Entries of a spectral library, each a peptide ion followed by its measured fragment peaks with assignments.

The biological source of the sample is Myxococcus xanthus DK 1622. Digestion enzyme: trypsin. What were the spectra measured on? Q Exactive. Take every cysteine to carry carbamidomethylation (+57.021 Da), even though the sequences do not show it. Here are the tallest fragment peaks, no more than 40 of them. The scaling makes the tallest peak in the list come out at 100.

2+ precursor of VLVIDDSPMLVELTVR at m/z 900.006
-----
  (129.1024, 4)
  (143.1180, 7)
  (169.0965, 3)
  (169.1342, 3)
  (171.1129, 5)
  (175.1190, 12) <y1>
  (185.1648, 47) <a2>
  (186.1234, 4)
  (197.1288, 4)
  (201.1230, 4) <internal TV>
  (213.1597, 100) <b2>
  (214.1191, 3)
  (229.1184, 3) <internal ID>
  (267.2067, 7)
  (274.1868, 4) <y2>
  (312.2280, 36) <b3>
  (318.0918, 3) <internal DDS>
  (328.1871, 7) <internal VID>
  (375.2358, 5) <y3>
  (431.1768, 3) <internal IDDS>
  (443.2138, 4) <internal VIDD>
  (488.3191, 7) <y4>
  (530.2467, 5)
  (544.2648, 3)
  (617.3616, 11) <y5>
  (631.2982, 5)
  (716.4283, 10) <y6>
  (829.5127, 6) <y7>
  (891.4592, 3)
  (960.5538, 3) <y8>
  (990.5323, 4)
  (991.5316, 5)
  (1004.4974, 9)
  (1057.6074, 44) <y9>
  (1144.6406, 21) <y10>
  (1259.6652, 18) <y11>
  (1333.6267, 3)
  (1374.6940, 40) <y12>
  (1487.7783, 27) <y13>
  (1586.8467, 8) <y14>
-----
Est. probability: 0.99

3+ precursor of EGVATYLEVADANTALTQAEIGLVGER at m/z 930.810
-----
  (198.0878, 8)
  (230.1137, 19) <internal TQ>
  (240.1342, 9)
  (268.1291, 13) <b3-H2O>
  (286.1400, 25) <b3>
  (301.1507, 9) <internal TQA>
  (304.1617, 8) <y2>
  (357.1768, 10) <b4>
  (361.1830, 56) <y3>
  (422.2029, 19)
  (440.2144, 20) <b5-H2O>
  (455.1874, 10)
  (458.2270, 9) <b5>
  (460.2514, 32) <y4>
  (527.2869, 8) <y10-H2O++>
  (573.3372, 21) <y5>
  (585.2675, 14)
  (603.2770, 18) <b6-H2O>
  (621.2869, 11) <b6>
  (630.3574, 100) <y6>
  (708.8353, 20)
  (716.3621, 16) <b7-H2O>
  (717.8419, 11)
  (734.3711, 15) <b7>
  (743.4412, 56) <y7>
  (744.3484, 9)
  (744.4686, 12)
  (845.4026, 15) <b8-H2O>
  (863.4147, 21) <b8>
  (872.4835, 72) <y8>
  (943.5205, 97) <y9>
  (962.4808, 16) <b9>
  (1033.5156, 11) <b10>
  (1054.5569, 12) <y10-NH3>
  (1071.5797, 49) <y10>
  (1148.5519, 8) <b11>
  (1172.6266, 81) <y11>
  (1219.5876, 9) <b12>
  (1285.7120, 40) <y12>
  (1356.7472, 15) <y13>
-----
Est. probability: 0.99

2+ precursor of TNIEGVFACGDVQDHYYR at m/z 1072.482
-----
  (175.1192, 18) <y1>
  (216.0981, 100) <b2>
  (243.1342, 8) <internal IE>
  (284.1602, 9)
  (286.1407, 6) <internal EGV>
  (300.1560, 12) <internal IEG>
  (329.1821, 29) <b3>
  (338.1820, 17) <y2>
  (441.1978, 5) <b4-NH3>
  (458.2244, 9) <b4>
  (497.2375, 9) <b5-H2O>
  (498.2206, 11) <b5-NH3>
  (501.2434, 22) <y3>
  (515.2468, 15) <b5>
  (569.2943, 8)
  (586.3210, 11) <a6>
  (596.3071, 8) <b6-H2O>
  (597.2896, 15) <b6-NH3>
  (614.3137, 18) <b6>
  (638.3043, 67) <y4>
  (753.3315, 14) <y5>
  (765.8275, 9) <y12++>
  (815.3745, 6)
  (843.8683, 9) <y14++>
  (881.3914, 15) <y6>
  (980.4598, 30) <y7>
  (1064.5908, 6)
  (1095.4739, 8)
  (1152.5073, 34) <y9>
  (1154.5663, 8)
  (1291.6460, 11)
  (1295.5190, 6) <y10-NH3>
  (1312.5383, 51) <y10>
  (1383.5756, 60) <y11>
  (1461.7683, 6)
  (1513.6387, 7)
  (1530.6439, 100) <y12>
  (1629.7095, 10) <y13>
  (1686.7321, 33) <y14>
  (1815.7843, 17) <y15>
-----
Est. probability: 0.99